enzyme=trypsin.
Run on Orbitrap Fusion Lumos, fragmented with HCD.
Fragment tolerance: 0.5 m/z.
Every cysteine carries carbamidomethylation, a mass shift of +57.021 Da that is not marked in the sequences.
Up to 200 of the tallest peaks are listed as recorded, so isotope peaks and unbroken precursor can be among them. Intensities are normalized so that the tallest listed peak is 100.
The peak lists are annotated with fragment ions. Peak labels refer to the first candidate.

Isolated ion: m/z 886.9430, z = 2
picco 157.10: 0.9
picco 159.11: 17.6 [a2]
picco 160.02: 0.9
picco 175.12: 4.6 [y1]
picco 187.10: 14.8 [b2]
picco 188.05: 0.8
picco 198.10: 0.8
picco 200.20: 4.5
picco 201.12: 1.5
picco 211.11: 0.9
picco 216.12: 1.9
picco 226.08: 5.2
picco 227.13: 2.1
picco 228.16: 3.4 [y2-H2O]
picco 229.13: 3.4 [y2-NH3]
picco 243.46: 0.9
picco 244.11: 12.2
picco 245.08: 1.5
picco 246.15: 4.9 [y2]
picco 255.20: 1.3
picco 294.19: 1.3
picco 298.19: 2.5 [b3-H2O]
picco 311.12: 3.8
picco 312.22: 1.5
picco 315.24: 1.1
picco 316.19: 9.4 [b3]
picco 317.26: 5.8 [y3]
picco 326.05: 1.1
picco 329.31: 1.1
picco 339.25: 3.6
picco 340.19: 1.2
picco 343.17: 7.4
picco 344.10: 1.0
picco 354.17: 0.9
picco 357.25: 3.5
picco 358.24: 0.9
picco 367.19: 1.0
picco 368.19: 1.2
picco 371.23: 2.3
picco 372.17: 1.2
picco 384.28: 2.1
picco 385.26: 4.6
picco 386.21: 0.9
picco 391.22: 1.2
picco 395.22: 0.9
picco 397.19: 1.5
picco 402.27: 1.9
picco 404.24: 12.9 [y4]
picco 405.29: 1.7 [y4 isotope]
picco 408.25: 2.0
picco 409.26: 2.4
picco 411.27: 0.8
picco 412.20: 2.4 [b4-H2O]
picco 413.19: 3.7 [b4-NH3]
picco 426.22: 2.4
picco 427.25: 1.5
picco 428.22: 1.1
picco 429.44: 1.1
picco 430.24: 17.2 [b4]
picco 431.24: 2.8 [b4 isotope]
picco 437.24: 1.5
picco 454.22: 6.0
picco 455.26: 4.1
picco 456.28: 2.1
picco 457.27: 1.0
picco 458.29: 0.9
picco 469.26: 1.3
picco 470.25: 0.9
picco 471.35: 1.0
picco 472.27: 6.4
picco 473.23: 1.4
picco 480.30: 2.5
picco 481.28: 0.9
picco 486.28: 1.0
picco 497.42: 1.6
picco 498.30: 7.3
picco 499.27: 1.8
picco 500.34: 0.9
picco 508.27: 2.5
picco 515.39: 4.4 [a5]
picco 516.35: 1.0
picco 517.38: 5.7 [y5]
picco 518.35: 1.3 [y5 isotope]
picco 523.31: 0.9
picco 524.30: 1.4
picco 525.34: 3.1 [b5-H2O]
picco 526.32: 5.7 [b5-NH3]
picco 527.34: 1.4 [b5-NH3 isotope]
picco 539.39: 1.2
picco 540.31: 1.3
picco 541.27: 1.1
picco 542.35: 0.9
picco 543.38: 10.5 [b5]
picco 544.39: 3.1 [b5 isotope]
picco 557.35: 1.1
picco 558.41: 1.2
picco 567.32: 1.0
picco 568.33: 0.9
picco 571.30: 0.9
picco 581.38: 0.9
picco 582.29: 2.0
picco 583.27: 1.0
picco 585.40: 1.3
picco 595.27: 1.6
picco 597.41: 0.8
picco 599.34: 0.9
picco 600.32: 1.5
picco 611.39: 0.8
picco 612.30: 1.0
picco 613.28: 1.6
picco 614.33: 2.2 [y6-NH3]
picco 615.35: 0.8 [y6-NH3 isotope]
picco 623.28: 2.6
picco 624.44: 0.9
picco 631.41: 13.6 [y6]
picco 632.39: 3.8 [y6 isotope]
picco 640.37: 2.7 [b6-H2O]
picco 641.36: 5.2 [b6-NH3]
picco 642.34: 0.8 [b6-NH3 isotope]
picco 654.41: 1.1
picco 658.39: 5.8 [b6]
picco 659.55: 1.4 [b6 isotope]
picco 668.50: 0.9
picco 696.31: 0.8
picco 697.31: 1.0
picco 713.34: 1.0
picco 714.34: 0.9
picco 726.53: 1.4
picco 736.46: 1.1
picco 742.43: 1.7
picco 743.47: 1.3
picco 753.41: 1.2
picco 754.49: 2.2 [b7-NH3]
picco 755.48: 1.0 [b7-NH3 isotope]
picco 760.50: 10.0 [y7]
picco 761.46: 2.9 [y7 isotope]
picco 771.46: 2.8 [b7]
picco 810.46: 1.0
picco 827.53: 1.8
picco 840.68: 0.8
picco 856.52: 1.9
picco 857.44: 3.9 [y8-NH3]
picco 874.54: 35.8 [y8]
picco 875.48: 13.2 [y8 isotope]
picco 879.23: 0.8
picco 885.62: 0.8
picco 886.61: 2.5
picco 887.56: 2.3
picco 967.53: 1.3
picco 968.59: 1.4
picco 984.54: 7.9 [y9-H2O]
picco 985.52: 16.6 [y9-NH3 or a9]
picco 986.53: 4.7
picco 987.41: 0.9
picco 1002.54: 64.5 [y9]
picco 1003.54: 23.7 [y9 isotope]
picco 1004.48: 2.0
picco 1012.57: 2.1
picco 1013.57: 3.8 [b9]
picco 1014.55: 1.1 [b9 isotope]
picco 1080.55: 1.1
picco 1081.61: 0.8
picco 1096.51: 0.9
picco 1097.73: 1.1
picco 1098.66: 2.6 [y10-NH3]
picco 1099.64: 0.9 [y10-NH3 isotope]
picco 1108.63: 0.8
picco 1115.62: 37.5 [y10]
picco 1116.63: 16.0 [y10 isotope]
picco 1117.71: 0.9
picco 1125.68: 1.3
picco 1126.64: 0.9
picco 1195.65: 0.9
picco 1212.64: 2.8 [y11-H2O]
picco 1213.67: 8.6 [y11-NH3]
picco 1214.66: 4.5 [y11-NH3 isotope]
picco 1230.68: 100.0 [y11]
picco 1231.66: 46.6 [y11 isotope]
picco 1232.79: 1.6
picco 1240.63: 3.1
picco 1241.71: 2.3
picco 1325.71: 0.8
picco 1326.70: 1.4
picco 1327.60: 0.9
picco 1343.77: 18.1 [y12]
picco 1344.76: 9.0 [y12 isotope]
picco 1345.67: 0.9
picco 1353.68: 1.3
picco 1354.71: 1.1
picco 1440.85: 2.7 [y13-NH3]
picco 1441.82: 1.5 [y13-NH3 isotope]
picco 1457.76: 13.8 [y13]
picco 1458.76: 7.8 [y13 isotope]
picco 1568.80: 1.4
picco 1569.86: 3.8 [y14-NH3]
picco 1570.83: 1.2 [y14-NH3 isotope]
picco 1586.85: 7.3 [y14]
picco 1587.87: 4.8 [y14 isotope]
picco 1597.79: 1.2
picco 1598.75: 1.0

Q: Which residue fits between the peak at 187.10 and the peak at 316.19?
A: For a gap of 129.09, the match is glutamate (E), with residue mass 129.04.

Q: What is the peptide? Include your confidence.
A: SVENIDIQNENLSAAR (confidence 99%)

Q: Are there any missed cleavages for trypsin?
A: None present.

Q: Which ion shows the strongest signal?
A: The peak at m/z 1230.68 belongs to y11, i.e. the last 11 residues (DIQNENLSAAR), charge 1+.

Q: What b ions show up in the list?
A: b2, b3, b4, b5, b6, b7 and b9.